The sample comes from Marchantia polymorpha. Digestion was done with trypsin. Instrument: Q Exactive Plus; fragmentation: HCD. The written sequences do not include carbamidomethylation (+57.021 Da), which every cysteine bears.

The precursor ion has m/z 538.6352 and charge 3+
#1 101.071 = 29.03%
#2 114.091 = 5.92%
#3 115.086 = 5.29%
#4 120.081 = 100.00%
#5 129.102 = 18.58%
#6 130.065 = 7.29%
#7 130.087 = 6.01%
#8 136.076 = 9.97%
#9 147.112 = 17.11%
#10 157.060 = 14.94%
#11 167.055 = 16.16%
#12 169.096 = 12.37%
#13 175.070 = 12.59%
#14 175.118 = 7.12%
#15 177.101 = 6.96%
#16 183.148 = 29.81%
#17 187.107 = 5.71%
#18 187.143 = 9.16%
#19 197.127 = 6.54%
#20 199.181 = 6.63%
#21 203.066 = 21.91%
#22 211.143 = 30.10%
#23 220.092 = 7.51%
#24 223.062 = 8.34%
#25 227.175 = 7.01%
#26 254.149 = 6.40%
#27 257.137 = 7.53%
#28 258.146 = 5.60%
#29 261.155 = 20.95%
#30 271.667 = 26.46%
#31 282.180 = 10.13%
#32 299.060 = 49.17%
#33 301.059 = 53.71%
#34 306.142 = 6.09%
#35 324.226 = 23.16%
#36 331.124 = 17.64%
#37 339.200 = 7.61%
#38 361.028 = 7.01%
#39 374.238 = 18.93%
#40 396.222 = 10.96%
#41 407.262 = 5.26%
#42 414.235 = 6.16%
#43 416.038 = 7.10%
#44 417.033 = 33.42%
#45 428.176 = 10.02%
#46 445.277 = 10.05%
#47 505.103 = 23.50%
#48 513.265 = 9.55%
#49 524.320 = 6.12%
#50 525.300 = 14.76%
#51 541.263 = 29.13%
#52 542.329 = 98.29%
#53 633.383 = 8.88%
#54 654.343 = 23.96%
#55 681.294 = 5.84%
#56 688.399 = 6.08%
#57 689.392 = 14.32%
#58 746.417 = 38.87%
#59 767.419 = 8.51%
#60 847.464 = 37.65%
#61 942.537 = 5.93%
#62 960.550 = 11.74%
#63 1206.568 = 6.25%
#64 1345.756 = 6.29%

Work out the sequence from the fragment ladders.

The precursor sits at m/z 538.6352 with charge 3+, so the neutral mass is 1612.884 Da.

Beginning at water plus a proton (19.018), read the y ions from the C-terminus:
y1 147.112: +128.094 = K
y2 261.155: +114.043 = N
y3 374.238: +113.083 = L/I
y4 445.277: +71.039 = A
y5 542.329: +97.052 = P
y6 689.392: +147.063 = F
y7 746.417: +57.025 = G
y8 847.464: +101.047 = T
y9 960.550: +113.086 = L/I
Gap from the last y ion to MH+: 653.34 = residues left unassigned

Here is the b series, read from the N-terminus and starting from a proton (1.007):
b2 203.066: +202.059 = a mass that would fit A + M, or D + S
b3 331.124: +128.058 = Q
b4 428.176: +97.052 = P
b5 541.263: +113.087 = L/I
b6 654.343: +113.080 = L/I
b7 767.419: +113.076 = L/I

Putting the steps together: {202.059}QPLLLTGFPALNK. This is not a full sequence. I and L are not distinguished.

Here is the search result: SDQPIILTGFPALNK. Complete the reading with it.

202.059: SD, 202.059 by calculation
Calculated mass 1612.882 Da; observed 1612.884 Da.

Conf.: high
Peak annotations:
m/z 147.112: y1
m/z 261.155: y2
m/z 374.238: y3
m/z 445.277: y4
m/z 542.329: y5
m/z 271.667: y5++
m/z 689.392: y6
m/z 746.417: y7
m/z 847.464: y8
m/z 960.550: y9
m/z 203.066: b2
m/z 331.124: b3
m/z 428.176: b4
m/z 541.263: b5
m/z 654.343: b6
m/z 767.419: b7
m/z 129.102: y1-H2O
m/z 130.087: y1-NH3
m/z 525.300: y5-NH3
m/z 942.537: y9-H2O
m/z 633.383: y12-H2O++
m/z 175.070: a2
m/z 513.265: a5
m/z 169.096: int. PA
m/z 183.148: int. PI-CO
m/z 199.181: int. II-CO
m/z 211.143: int. PI
m/z 227.175: int. II
m/z 282.180: int. PAL
m/z 306.142: int. TGF
m/z 324.226: int. PII
m/z 339.200: int. QPI
m/z 396.222: int. PALN
m/z 101.071: imm Q
m/z 120.081: imm F